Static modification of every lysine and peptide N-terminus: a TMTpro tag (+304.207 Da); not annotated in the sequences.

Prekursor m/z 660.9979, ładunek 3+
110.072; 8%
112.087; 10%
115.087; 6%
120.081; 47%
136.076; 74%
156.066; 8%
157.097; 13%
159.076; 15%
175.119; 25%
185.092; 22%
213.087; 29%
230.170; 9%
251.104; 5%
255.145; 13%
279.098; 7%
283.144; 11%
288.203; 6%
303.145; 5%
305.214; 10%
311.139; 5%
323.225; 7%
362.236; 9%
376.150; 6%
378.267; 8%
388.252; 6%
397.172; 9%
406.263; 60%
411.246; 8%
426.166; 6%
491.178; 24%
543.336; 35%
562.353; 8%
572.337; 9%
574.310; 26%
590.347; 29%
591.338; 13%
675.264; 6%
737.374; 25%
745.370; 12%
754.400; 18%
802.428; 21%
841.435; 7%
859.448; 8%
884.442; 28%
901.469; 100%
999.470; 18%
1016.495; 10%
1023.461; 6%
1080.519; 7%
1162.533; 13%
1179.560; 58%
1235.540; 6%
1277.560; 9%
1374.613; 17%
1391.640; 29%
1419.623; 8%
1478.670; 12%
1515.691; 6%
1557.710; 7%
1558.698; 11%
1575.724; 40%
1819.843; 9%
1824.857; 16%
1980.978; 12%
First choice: TPSPDYDFYYRPR, 99%
Modified residues: only the fixed ones; Elemental formula: C86[13C]7H130N20[15N]2O26; Precursor mass error: +0.8 ppm; Explained intensity: 83%; Bonds covered: 9 of 12; Precursor neutral mass: 1979.972 Da; Order not shown by the fragments: P4-D5, Y10-P12
What each peak is:
y6 901.469
Imm-Y 136.076
b1 406.263
y8 1179.560
Imm-F 120.081
y12 1575.724
b3 590.347
internal PD 213.087
y10 1391.640
y6-NH3 884.442
y4-NH3 574.310
y5-NH3 737.374
y1 175.119
internal PDYD 491.178
internal PS 185.092
b5 802.428
y5 754.400
y7-NH3 999.470
y10-NH3 1374.613
internal PS-CO 157.097
y4 591.338
y8-NH3 1162.533
y2-NH3 255.145
parent 1980.978
y11 1478.670
internal FY-CO 283.144
y12-NH3 1558.698
y7 1016.495
whole tag 305.214
Imm-R-NH3 112.087
y9-NH3 1277.560
b3-H2O 572.337
internal PSPD 397.172
a1 378.267
y3-NH3 411.246
a3 562.353
y12-H2O 1557.710
internal DY 279.098
b7 1080.519
internal PDY 376.150
internal PSPDYD 675.264
internal YDF 426.166
internal FY 311.139
internal DY-CO 251.104

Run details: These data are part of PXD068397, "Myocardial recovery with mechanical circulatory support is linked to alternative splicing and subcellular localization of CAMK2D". Source organism: Homo sapiens. Cleavage enzyme: trypsin. Instrument used: Q Exactive HF-X. Fragments with a clear isotope pattern were recalculated as singly charged ions.